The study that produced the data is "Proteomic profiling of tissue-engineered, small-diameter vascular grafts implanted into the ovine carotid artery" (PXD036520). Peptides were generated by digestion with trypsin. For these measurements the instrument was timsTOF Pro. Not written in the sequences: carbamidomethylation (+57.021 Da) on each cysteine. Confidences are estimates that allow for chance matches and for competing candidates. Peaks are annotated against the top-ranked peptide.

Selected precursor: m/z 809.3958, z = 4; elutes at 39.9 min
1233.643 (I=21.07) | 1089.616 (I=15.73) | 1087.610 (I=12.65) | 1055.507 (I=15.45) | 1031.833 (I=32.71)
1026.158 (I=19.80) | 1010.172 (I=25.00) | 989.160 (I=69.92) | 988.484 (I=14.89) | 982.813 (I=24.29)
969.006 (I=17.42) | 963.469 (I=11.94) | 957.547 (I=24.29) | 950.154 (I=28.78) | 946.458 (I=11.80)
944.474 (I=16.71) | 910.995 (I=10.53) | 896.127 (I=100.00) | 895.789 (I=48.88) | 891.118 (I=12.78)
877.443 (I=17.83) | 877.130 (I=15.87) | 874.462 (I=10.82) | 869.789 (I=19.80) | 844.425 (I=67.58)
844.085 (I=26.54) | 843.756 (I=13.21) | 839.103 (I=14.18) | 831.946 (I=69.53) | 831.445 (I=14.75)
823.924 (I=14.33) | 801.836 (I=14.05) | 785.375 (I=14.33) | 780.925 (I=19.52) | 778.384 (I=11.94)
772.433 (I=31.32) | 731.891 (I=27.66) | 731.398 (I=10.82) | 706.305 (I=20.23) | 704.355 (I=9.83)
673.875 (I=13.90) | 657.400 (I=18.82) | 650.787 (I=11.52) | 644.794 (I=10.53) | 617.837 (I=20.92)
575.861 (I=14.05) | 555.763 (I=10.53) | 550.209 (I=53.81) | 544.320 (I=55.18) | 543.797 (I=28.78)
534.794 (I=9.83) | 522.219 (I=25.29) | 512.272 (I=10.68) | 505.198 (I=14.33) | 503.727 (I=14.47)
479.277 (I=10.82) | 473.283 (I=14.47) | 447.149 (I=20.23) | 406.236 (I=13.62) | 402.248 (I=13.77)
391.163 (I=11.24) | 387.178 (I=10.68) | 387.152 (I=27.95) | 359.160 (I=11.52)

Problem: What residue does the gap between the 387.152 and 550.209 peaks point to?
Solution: The observed gap, 163.057, agrees with the residue mass of tyrosine (Y), 163.063.

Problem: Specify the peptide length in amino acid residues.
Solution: The peptide is 29 residues long.

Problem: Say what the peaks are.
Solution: y3 (402.248) | y4 (473.283) | y5 (544.320) | y6 (657.400) | y7 (772.433) | y9 (957.547) | y9²⁺ (479.277) | y10²⁺ (543.797) | y11 (1233.643) | y12²⁺ (673.875) | y13²⁺ (731.398) | y14²⁺ (780.925) | y15²⁺ (831.445) | y17²⁺ (969.006) | y22³⁺ (843.756) | y24³⁺ (895.789) | y25³⁺ (950.154) | y26³⁺ (988.484) | b4 (387.152) | b5 (550.209) | b7 (706.305) | y10-H2O²⁺ (534.794) | a5 (522.219) | y22³⁺ iso1 (844.085) | y22³⁺ iso2 (844.425) | y24³⁺ iso1 (896.127)

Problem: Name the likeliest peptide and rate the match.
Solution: AAEDYGVTKTDM[Oxidation]FQTVDLFEGKDLAAVQR
Estimated confidence: firm
Other contenders: none in contention

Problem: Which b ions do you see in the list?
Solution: b4, b5 and b7.

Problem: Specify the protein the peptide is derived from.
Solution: Transgelin (TAGLN, A0AC11AVZ6), residues 100 to 128 (not unique: other genes encoding it, 1).

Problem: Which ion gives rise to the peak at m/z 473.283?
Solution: Peak at m/z 473.283, assigned y4: the last 4 residues (AVQR), charge 1+.

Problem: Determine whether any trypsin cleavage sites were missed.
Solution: No cut occurred after K9 and K22, so the count is 2.